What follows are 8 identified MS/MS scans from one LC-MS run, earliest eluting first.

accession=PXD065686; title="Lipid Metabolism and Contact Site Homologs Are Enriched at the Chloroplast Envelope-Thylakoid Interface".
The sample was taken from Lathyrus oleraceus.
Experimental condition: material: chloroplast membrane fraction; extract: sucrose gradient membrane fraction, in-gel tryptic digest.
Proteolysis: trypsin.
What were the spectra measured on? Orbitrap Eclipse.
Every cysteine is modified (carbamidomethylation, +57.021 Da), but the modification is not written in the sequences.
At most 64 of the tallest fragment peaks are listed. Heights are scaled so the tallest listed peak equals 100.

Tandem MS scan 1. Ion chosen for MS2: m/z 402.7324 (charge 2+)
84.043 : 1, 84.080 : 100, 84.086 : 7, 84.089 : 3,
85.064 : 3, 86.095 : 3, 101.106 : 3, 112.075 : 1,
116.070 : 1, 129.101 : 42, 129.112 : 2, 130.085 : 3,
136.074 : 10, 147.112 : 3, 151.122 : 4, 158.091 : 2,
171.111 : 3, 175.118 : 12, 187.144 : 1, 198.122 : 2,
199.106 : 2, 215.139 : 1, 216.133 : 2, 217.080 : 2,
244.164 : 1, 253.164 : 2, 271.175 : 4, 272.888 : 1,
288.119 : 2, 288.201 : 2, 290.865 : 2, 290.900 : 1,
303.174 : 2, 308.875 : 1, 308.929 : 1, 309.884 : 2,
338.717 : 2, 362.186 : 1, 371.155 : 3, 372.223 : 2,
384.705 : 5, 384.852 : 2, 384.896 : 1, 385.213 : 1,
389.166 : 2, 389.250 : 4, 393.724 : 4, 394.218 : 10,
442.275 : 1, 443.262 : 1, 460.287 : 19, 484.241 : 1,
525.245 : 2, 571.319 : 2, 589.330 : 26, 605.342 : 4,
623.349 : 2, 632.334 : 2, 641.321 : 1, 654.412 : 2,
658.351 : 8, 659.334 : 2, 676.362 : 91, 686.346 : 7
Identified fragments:
* 175.118 = y1
* 288.201 = y2
* 389.250 = y3
* 460.287 = y4
* 589.330 = y5
* 676.362 = y6
* 216.133 = b2
* 158.091 = y1-NH3
* 271.175 = y2-NH3
* 372.223 = y3-NH3
* 442.275 = y4-H2O
* 443.262 = y4-NH3
* 571.319 = y5-H2O
* 658.351 = y6-H2O
* 659.334 = y6-NH3
* 198.122 = b2-H2O
* 199.106 = b2-NH3
* 101.106 = a1
* 393.724 = p-H2O^2+
* 394.218 = p-NH3^2+
* 187.144 = internal-TL-CO
* 215.139 = internal-TL
* 217.080 = internal-SE
* 288.119 = internal-SEA
* 389.166 = internal-SEAT
* 84.043 = imm E-H2O
* 84.080 = imm K-NH3
* 86.095 = imm L/I
* 129.112 = imm R
Best match: KSEATLR
Conf.: firm, 99%
Modified residues: none | Monoisotopic mass: 803.4501 Da | Error: +0.2 ppm | Organism: Pisum sativum | Order not fixed by the main ion series: none

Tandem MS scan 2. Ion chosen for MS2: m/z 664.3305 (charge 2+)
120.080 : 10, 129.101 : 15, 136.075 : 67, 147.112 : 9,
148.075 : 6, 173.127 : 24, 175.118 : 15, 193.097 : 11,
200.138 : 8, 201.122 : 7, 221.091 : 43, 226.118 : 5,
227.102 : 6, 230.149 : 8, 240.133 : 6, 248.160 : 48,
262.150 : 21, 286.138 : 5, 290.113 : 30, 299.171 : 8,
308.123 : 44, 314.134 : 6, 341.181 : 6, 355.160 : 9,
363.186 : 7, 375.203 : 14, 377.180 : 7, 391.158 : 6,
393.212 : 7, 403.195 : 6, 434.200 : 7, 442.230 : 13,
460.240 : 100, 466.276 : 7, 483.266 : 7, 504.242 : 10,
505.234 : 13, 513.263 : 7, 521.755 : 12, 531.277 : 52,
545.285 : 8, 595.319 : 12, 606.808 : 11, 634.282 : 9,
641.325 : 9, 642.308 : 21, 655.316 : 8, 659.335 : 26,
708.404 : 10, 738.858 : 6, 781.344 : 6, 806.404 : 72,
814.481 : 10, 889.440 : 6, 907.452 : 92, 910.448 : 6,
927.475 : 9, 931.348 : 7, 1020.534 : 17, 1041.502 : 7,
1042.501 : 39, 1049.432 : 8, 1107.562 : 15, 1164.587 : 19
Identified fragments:
* 147.112 = y1
* 248.160 = y2
* 363.186 = y3
* 460.240 = y4
* 531.277 = y5
* 659.335 = y6
* 806.404 = y7
* 907.452 = y8
* 1020.534 = y9
* 1107.562 = y10
* 1164.587 = y11
* 221.091 = b2
* 308.123 = b3
* 129.101 = y1-H2O
* 230.149 = y2-H2O
* 442.230 = y4-H2O
* 513.263 = y5-H2O
* 641.325 = y6-H2O
* 642.308 = y6-NH3
* 889.440 = y8-H2O
* 545.285 = y10-H2O^2+
* 290.113 = b3-H2O
* 403.195 = b4-H2O
* 504.242 = b5-H2O
* 193.097 = a2
* 655.316 = p-H2O^2+
* 173.127 = internal-SL-CO
* 201.122 = internal-SL
* 314.134 = internal-PDT
* 377.180 = internal-TFQ
* 120.080 = imm F
* 136.075 = imm Y
Best match: YGSLTFQAPDTK
Conf.: firm, 99%
Modified residues: none | Monoisotopic mass: 1326.6456 Da | Error: +0.7 ppm | Organism: Pisum sativum | Order not fixed by the main ion series: none

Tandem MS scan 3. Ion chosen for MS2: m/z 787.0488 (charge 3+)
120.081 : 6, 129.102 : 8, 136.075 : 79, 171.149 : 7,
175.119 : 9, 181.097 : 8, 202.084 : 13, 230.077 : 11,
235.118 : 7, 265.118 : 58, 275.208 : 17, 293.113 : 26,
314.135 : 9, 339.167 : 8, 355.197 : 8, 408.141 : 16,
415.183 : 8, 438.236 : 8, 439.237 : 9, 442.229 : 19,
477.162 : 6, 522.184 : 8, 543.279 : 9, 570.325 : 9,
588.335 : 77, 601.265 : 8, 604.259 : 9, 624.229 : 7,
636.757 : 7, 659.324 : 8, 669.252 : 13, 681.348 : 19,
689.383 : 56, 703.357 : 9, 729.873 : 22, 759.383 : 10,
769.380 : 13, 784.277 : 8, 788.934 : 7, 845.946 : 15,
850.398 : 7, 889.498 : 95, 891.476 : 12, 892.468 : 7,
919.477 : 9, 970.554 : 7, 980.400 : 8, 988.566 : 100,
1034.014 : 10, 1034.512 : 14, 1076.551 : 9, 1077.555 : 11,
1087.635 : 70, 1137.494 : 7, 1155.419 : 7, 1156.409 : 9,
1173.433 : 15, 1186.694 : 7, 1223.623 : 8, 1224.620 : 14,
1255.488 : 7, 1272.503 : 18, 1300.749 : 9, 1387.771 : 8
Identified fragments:
* 275.208 = y2
* 588.335 = y5
* 689.383 = y6
* 889.498 = y8
* 988.566 = y9
* 1087.635 = y10
* 1186.694 = y11
* 1300.749 = y12
* 1387.771 = y13
* 845.946 = y16^2+
* 919.477 = y17^2+
* 1034.014 = y19^2+
* 293.113 = b2
* 408.141 = b3
* 522.184 = b4
* 669.252 = b5
* 784.277 = b6
* 1173.433 = b10
* 1272.503 = b11
* 129.102 = y1-H2O
* 570.325 = y5-H2O
* 970.554 = y9-H2O
* 1155.419 = b10-H2O
* 1156.409 = b10-NH3
* 265.118 = a2
* 202.084 = internal-SN
* 230.077 = internal-DN
* 314.135 = internal-PTD
* 415.183 = internal-TPTD
* 442.229 = internal-PTDK
* 120.081 = imm F
* 136.075 = imm Y
* 1034.512 = y19^2+ iso1
Best match: YEDNFDSTSNVVVTVTPTDKK
Conf.: firm, 99%
Modified residues: none | Monoisotopic mass: 2358.1227 Da | Error: +0.8 ppm | Organism: Pisum sativum | Order not fixed by the main ion series: Y1-E2, S7-T8, T14-V15, P17-D19

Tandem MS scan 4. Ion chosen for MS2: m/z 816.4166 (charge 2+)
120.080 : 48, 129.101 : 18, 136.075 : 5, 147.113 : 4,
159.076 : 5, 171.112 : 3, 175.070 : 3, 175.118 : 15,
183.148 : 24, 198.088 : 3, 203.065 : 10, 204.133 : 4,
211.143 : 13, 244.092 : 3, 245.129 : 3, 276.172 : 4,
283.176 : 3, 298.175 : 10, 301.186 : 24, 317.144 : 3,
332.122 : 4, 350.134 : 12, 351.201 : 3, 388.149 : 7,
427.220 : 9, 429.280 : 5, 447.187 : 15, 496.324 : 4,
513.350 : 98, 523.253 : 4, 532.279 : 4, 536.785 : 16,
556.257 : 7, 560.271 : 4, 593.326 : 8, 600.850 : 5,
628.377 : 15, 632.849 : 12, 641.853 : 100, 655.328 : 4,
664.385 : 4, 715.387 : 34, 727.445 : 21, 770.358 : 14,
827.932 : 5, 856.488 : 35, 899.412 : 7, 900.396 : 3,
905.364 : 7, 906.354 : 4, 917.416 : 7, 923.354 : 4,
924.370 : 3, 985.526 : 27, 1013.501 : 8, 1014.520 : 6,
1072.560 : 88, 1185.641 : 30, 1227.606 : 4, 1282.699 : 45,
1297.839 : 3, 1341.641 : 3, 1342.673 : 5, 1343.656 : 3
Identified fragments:
* 175.118 = y1
* 513.350 = y4
* 628.377 = y5
* 727.445 = y6
* 856.488 = y7
* 985.526 = y8
* 1072.560 = y9
* 536.785 = y9^2+
* 1185.641 = y10
* 593.326 = y10^2+
* 1282.699 = y11
* 641.853 = y11^2+
* 715.387 = y12^2+
* 203.065 = b2
* 350.134 = b3
* 447.187 = b4
* 560.271 = b5
* 496.324 = y4-NH3
* 632.849 = y11-H2O^2+
* 332.122 = b3-H2O
* 175.070 = a2
* 532.279 = a5
* 183.148 = internal-PL-CO
* 211.143 = internal-PL
* 245.129 = internal-FP
* 298.175 = internal-PLS
* 427.220 = internal-PLSE
* 556.257 = internal-PLSEE
* 655.328 = internal-PLSEEV
* 120.080 = imm F
Best match: SDFPLSEEVDPIKR
Conf.: firm, 99%
Modified residues: none | Monoisotopic mass: 1630.8203 Da | Error: -1.0 ppm | Organism: Pisum sativum | Order not fixed by the main ion series: S1-D2, P11-K13

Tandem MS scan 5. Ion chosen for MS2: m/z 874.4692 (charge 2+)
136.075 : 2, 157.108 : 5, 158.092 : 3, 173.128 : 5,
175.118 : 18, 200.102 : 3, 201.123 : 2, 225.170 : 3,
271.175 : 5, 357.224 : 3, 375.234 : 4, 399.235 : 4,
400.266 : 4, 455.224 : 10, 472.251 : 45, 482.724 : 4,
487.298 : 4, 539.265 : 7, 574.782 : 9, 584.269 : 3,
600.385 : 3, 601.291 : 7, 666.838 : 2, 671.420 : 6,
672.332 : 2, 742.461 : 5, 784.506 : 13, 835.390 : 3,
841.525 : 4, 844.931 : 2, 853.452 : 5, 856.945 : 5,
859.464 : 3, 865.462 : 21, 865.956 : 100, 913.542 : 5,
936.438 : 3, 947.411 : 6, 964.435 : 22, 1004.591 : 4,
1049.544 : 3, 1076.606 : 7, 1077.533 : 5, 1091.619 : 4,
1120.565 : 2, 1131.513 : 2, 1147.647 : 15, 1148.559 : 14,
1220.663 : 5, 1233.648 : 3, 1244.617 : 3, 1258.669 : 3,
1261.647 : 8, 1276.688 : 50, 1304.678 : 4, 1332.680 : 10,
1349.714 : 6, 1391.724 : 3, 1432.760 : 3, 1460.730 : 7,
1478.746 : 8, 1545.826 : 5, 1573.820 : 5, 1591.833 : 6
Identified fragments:
* 175.118 = y1
* 487.298 = y4
* 600.385 = y5
* 671.420 = y6
* 784.506 = y7
* 913.542 = y8
* 1076.606 = y9
* 1147.647 = y10
* 1276.688 = y11
* 1391.724 = y12
* 1478.746 = y13
* 1591.833 = y14
* 357.224 = b3
* 472.251 = b4
* 601.291 = b5
* 672.332 = b6
* 835.390 = b7
* 964.435 = b8
* 482.724 = b8^2+
* 1077.533 = b9
* 539.265 = b9^2+
* 1148.559 = b10
* 574.782 = b10^2+
* 1261.647 = b11
* 1332.680 = b12
* 666.838 = b12^2+
* 1460.730 = b13
* 1573.820 = b14
* 157.108 = y1-H2O
* 158.092 = y1-NH3
* 271.175 = y2-NH3
* 399.235 = y3-NH3
* 1258.669 = y11-H2O
* 455.224 = b4-NH3
* 584.269 = b5-NH3
* 947.411 = b8-NH3
* 1244.617 = b11-NH3
* 936.438 = a8
* 1120.565 = a10
* 1233.648 = a11
* 1304.678 = a12
* 1545.826 = a14
* 865.462 = p-H2O^2+
* 865.956 = p-NH3^2+
* 200.102 = internal-AQ
* 136.075 = imm Y
Best match: RLSDEAYEIALAQIR
Conf.: firm, 99%
Modified residues: none | Monoisotopic mass: 1746.9264 Da | Error: -1.5 ppm | Organism: Pisum sativum | Order not fixed by the main ion series: none
Probably co-isolated: TVAQEESYVALVNAVR, 2+, precursor 874.96. Ions: b2 201.123, y7 742.461, y8 841.525, y9 1004.591, y10 1091.619, y11 1220.663

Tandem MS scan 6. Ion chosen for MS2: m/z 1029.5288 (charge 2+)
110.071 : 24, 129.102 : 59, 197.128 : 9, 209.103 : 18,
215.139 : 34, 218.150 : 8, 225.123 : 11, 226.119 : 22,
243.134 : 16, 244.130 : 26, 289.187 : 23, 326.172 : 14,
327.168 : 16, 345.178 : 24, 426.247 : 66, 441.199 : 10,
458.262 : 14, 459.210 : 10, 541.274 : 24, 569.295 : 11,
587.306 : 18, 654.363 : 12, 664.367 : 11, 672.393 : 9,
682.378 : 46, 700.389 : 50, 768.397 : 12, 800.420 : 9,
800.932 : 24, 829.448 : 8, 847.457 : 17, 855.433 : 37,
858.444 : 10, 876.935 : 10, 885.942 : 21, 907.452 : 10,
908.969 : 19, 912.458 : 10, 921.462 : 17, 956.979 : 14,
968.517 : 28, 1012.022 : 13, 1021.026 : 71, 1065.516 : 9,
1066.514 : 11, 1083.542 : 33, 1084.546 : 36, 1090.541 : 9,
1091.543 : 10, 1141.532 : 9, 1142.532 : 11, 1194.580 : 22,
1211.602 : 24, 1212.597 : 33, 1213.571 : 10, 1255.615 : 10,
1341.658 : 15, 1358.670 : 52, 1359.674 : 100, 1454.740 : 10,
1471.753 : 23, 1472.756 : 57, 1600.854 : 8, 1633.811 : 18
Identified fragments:
* 218.150 = y2
* 289.187 = y3
* 426.247 = y4
* 541.274 = y5
* 654.363 = y6
* 768.397 = y7
* 855.433 = y8
* 968.517 = y9
* 1083.542 = y10
* 1211.602 = y11
* 1358.670 = y12
* 1471.753 = y13
* 243.134 = b2
* 459.210 = b4
* 587.306 = b5
* 700.389 = b6
* 847.457 = b7
* 1090.541 = b9
* 129.102 = y1-H2O
* 1066.514 = y10-NH3
* 1194.580 = y11-NH3
* 1454.740 = y13-NH3
* 225.123 = b2-H2O
* 326.172 = b3-H2O
* 441.199 = b4-H2O
* 569.295 = b5-H2O
* 682.378 = b6-H2O
* 829.448 = b7-H2O
* 876.935 = b15-NH3^2+
* 215.139 = a2
* 672.393 = a6
* 1021.026 = p-NH3^2+
* 209.103 = internal-HA
* 244.130 = internal-DK
* 327.168 = internal-TDK-H2O
* 345.178 = internal-TDK
* 458.262 = internal-LTDK
* 110.071 = imm H
* 1084.546 = y10 iso1
* 1091.543 = b9 iso1
* 1212.597 = y11 iso1
Best match: ELTDKLFQDISNLDHAAK
Conf.: firm, 99%
Modified residues: none | Monoisotopic mass: 2057.0429 Da | Error: +0.1 ppm | Organism: Pisum sativum | Order not fixed by the main ion series: E1-L2, T3-D4, A17-K18

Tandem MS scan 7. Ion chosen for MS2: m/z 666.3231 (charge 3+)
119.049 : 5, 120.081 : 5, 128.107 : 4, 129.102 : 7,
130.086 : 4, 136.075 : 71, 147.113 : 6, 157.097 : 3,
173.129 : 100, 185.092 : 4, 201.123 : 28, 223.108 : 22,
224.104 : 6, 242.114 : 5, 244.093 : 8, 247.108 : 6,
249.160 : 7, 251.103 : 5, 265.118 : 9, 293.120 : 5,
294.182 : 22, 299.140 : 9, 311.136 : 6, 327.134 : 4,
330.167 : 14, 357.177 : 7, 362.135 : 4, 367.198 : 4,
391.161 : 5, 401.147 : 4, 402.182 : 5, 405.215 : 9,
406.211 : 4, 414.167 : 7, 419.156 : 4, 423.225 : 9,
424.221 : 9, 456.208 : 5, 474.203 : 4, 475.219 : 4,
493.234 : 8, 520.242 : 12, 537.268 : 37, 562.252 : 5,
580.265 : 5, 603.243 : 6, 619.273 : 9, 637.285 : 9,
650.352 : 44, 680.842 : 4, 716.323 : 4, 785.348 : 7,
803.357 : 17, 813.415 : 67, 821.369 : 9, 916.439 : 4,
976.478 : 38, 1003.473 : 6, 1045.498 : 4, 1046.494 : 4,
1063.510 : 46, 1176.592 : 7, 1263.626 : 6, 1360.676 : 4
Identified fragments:
* 147.113 = y1
* 294.182 = y2
* 423.225 = y3
* 537.268 = y4
* 650.352 = y5
* 813.415 = y6
* 976.478 = y7
* 1063.510 = y8
* 1176.592 = y9
* 1263.626 = y10
* 1360.676 = y11
* 680.842 = y11^2+
* 201.123 = b2
* 330.167 = b3
* 493.234 = b4
* 580.265 = b5
* 637.285 = b6
* 821.369 = b8
* 129.102 = y1-H2O
* 130.086 = y1-NH3
* 405.215 = y3-H2O
* 520.242 = y4-NH3
* 1045.498 = y8-H2O
* 1046.494 = y8-NH3
* 475.219 = b4-H2O
* 562.252 = b5-H2O
* 619.273 = b6-H2O
* 716.323 = b7-H2O
* 803.357 = b8-H2O
* 916.439 = b9-H2O
* 1003.473 = b10-H2O
* 173.129 = a2
* 157.097 = internal-PS-CO
* 185.092 = internal-PS
* 223.108 = internal-YS-CO
* 224.104 = internal-SGP-H2O
* 242.114 = internal-SGP
* 244.093 = internal-NE
* 251.103 = internal-YS
* 299.140 = internal-YY-CO
* 327.134 = internal-YY
* 357.177 = internal-INE
* 391.161 = internal-NEF
* 414.167 = internal-SYY
* 120.081 = imm F
* 136.075 = imm Y
Best match: TVEYSGPSLSYYINEFK
Conf.: firm, 99%
Modified residues: none | Monoisotopic mass: 1995.9466 Da | Error: +0.4 ppm | Organism: Pisum sativum | Order not fixed by the main ion series: T1-V2

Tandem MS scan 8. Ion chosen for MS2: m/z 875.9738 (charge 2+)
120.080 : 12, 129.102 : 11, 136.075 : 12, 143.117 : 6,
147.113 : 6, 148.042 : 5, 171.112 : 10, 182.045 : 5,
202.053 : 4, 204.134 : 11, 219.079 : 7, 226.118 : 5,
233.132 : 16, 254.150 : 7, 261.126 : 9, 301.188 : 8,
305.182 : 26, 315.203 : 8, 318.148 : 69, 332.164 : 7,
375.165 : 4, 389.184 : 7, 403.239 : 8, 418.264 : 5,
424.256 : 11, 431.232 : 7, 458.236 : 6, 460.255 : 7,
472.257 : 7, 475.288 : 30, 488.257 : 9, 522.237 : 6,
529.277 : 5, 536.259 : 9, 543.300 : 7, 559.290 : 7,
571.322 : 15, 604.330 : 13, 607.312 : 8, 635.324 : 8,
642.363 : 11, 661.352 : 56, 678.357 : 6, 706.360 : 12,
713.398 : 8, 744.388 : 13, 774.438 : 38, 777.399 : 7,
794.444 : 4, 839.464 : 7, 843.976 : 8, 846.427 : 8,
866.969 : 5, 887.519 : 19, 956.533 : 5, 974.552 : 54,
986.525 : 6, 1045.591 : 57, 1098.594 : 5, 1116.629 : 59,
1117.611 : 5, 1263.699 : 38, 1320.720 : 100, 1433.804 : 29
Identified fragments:
* 147.113 = y1
* 204.134 = y2
* 305.182 = y3
* 418.264 = y4
* 475.288 = y5
* 604.330 = y6
* 661.352 = y7
* 774.438 = y8
* 887.519 = y9
* 974.552 = y10
* 1045.591 = y11
* 1116.629 = y12
* 1263.699 = y13
* 1320.720 = y14
* 1433.804 = y15
* 171.112 = b2
* 318.148 = b3
* 431.232 = b4
* 488.257 = b5
* 635.324 = b6
* 706.360 = b7
* 777.399 = b8
* 129.102 = y1-H2O
* 956.533 = y10-H2O
* 254.150 = b3-CH4SO
* 424.256 = b5-CH4SO
* 571.322 = b6-CH4SO
* 642.363 = b7-CH4SO
* 713.398 = b8-CH4SO
* 846.427 = b9-H2O
* 143.117 = a2
* 403.239 = a4
* 843.976 = p-CH4SO^2+
* 866.969 = p-H2O^2+
* 219.079 = internal-AM[Oxidation]
* 233.132 = internal-M[Oxidation]I-CO
* 261.126 = internal-M[Oxidation]I
* 332.164 = internal-AM[Oxidation]I
* 389.184 = internal-AM[Oxidation]IG
* 120.080 = imm F
Best match: VAM[Oxidation]IGFAASILGEGITGK
Conf.: firm, 99%
Modified residues: oxidation on M3 | Monoisotopic mass: 1749.9335 Da | Error: -0.3 ppm | Organism: Pisum sativum | Order not fixed by the main ion series: V1-A2